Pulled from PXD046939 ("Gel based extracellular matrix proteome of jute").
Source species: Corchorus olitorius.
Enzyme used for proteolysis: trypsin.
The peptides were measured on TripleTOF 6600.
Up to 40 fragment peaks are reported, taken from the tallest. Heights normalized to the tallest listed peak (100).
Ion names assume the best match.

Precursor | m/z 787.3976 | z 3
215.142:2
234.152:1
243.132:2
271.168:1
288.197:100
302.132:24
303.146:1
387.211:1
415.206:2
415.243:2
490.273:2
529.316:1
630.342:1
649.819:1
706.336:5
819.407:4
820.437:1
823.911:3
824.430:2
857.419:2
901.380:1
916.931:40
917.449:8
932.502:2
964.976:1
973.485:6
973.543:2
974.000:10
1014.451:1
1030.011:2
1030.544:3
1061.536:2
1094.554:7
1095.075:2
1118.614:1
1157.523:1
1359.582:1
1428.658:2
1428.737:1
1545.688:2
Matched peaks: 288.197 is y2, 490.273 is y4, 303.146 is y5 2+, 706.336 is y6, 819.407 is y7, 932.502 is y8, 1061.536 is y9, 823.911 is y14 2+, 916.931 is y15 2+, 973.485 is y16 2+, 1030.011 is y17 2+, 1094.554 is y18 2+, 302.132 is b3, 415.206 is b4, 1428.658 is b12, 271.168 is y2-NH3, 964.976 is y16-NH3 2+, 243.132 is internal-EI, 974.000 is y16 2+ iso1
Sequence: TAEIIWGNREEEIITDSDLR - 0.99
Modified residues: none
Error: +2.3 ppm
Bond coverage: 12 of 19
Protein: 2-carboxy-D-arabinitol-1-phosphatase (COLO4_19304, A0A1R3J5X3)
Residues: 130-149
Protein's organism: Corchorus olitorius
Measured neutral mass: 2359.171 Da
Order taken from the database: T1-A2, G7-E11, S17-D18, L19-R20